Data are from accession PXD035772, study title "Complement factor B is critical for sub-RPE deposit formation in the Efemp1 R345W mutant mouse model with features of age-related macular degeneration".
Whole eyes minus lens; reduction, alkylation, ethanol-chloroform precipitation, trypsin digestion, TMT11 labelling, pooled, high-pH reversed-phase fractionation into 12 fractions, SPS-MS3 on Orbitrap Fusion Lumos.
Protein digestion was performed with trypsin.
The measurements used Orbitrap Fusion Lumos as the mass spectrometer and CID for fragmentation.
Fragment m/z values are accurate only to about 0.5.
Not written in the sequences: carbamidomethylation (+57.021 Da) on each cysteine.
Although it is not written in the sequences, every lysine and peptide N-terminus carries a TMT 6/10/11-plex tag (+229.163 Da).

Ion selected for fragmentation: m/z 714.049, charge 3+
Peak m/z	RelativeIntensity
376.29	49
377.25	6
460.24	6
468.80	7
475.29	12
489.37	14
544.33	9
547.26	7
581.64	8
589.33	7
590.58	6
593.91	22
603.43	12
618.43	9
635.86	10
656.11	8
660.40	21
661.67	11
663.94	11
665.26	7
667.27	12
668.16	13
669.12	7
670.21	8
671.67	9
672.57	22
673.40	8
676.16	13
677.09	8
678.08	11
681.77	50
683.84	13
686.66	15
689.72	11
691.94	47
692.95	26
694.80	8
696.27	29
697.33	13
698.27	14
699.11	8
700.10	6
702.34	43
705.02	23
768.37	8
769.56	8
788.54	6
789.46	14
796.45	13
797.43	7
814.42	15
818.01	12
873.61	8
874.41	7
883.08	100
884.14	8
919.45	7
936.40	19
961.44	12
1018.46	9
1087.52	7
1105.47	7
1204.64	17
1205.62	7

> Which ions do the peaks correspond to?
376.29 y1, 377.25 y1 iso1, 468.80 y6++, 489.37 y2, 544.33 b9-H2O++, 593.91 b10-H2O++, 603.43 y3, 660.40 y4, 663.94 y10++, 769.56 b13++, 789.46 y5, 796.45 b6-H2O, 797.43 b6-H2O iso1, 814.42 b6, 883.08 b15++, 919.45 y6-NH3, 936.40 y6, 961.44 b7, 1018.46 b8, 1087.52 b9-H2O, 1105.47 b9, 1204.64 b10, 1205.62 b10 iso1

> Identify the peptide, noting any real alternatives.
VLGEGEFGSVM(ox)EGNLK
Confidence in the match: 99%
Other contenders: none

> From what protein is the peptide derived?
Tyrosine-protein kinase Mer (Mertk, Q60805), residues 587 to 602.

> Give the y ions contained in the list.
y1, y2, y3, y4, y5, y6 and y10.

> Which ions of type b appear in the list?
b6, b7, b8, b9, b10, b13 and b15.

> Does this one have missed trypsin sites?
No.